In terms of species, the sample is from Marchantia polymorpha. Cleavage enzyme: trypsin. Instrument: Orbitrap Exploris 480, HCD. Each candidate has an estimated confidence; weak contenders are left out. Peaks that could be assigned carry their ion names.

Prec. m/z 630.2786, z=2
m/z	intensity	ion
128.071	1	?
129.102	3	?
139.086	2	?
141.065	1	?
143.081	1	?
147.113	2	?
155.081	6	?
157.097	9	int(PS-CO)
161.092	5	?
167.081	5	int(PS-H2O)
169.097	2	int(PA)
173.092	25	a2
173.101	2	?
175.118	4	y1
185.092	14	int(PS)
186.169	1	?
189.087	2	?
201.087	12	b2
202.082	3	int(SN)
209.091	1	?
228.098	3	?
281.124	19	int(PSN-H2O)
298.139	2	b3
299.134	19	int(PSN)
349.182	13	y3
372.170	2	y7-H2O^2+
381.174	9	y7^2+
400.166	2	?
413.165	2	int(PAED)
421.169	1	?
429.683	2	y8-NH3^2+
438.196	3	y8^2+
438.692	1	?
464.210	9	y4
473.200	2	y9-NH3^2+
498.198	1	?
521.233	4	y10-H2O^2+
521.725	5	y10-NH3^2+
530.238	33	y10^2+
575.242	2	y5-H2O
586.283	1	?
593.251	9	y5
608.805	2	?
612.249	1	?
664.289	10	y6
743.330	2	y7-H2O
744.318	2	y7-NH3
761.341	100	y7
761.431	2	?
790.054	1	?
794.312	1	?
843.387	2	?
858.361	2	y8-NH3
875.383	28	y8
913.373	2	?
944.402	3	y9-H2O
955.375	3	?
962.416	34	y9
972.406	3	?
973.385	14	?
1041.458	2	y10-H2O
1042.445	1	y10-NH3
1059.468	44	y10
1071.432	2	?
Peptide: AEPSNPAEDSSR
Est. probability: 0.99
Competing matches: n/a
Elemental formula: C49H78N16O23
Monoisotopic mass: 1258.5426 Da
Mass error: +0.1 ppm
Matched intensity: 86%
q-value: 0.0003
Species: Marchantia polymorpha
Measured neutral mass: 1258.543 Da
Residues the ladder does not order: A1-E2